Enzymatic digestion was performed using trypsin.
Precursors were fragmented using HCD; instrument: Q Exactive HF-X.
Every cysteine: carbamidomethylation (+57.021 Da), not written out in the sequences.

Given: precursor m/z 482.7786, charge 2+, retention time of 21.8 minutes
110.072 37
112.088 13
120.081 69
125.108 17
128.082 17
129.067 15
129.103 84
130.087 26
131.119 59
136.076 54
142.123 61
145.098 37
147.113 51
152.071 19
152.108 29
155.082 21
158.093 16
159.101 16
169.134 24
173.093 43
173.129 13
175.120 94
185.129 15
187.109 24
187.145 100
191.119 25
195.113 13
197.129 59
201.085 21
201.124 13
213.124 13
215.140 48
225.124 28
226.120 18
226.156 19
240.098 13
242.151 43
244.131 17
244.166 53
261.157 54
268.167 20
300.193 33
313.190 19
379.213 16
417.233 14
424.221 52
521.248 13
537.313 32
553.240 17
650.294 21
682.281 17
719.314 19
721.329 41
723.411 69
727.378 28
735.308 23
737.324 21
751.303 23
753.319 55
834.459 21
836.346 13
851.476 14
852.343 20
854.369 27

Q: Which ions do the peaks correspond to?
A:
* 129.103 = y_1-18
* 130.087 = y_1-17
* 136.076 = imm Y
* 147.113 = y_1
* 225.124 = b_2-17
* 242.151 = b_2
* 244.131 = y_2-17
* 261.157 = y_2
* 300.193 = SVL internal
* 417.233 = y_7-18(2+)
* 424.221 = y_3
* 723.411 = y_6

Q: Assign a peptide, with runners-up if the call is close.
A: IQSVLYNK (secure)

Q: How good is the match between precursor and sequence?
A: The error is +3.8 ppm relative to the theoretical m/z of 482.7767.

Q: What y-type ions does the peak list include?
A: y1, y2, y3 and y6.